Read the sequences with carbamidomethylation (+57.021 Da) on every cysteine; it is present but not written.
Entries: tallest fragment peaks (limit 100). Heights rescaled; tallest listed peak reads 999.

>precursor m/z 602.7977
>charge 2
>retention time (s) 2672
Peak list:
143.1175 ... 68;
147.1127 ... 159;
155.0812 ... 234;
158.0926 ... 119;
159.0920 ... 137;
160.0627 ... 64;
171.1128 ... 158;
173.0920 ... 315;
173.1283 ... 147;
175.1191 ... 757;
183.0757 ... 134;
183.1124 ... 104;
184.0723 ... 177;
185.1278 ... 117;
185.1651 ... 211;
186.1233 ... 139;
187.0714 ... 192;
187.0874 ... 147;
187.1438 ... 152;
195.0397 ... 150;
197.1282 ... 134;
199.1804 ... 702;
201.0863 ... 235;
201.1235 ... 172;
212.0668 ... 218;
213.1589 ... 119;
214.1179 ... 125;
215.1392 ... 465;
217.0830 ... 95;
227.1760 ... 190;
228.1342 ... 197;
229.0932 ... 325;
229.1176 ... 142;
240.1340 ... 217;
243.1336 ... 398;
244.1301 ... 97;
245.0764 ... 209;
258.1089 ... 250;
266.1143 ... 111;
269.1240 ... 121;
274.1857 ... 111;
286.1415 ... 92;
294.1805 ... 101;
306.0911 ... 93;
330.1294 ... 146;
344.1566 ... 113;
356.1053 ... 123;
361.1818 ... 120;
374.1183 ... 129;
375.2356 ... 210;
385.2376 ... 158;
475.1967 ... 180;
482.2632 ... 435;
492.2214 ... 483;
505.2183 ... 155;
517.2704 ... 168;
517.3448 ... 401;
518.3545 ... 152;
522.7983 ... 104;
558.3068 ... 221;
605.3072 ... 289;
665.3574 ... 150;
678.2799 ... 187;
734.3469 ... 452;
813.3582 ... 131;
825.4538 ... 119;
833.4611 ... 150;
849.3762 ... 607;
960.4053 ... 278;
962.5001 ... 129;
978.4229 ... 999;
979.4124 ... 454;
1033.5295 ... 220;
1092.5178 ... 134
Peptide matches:
1. LLEDEIMGER [almost certain]
Molecular formula: C50H85N13O19S | Mass error: +0.3 ppm | Bonds covered: 7 of 9 | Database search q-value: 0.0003 | Source protein: Uncharacterized protein (MMYC01_208670, A0A175VUV0) | Position in protein: 309-318
Ion assignments:
158.0926,y1-NH3
175.1191,y1
199.1804,a2
227.1760,b2
344.1566,y3-NH3
361.1818,y3
374.1183,EDE internal
475.1967,y4-NH3
492.2214,y4
605.3072,y5
734.3469,y6
849.3762,y7
960.4053,y8-H2O
978.4229,y8

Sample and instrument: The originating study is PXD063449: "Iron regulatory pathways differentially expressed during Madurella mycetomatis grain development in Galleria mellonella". The sample material stems from Madurella mycetomatis. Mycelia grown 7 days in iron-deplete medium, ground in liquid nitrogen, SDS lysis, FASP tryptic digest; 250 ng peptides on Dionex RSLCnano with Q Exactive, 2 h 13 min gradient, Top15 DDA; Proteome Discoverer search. The sample: strain: MM55; material: mycelia; treatment: iron limitation; time: 7 days; medium: iron-deplete yeast nitrogen base with glucose and glutamine, pH 6.5; extract: SDS lysate, FASP tryptic digest. The digest was prepared with trypsin. Spectra from Q Exactive, fragmentation method HCD.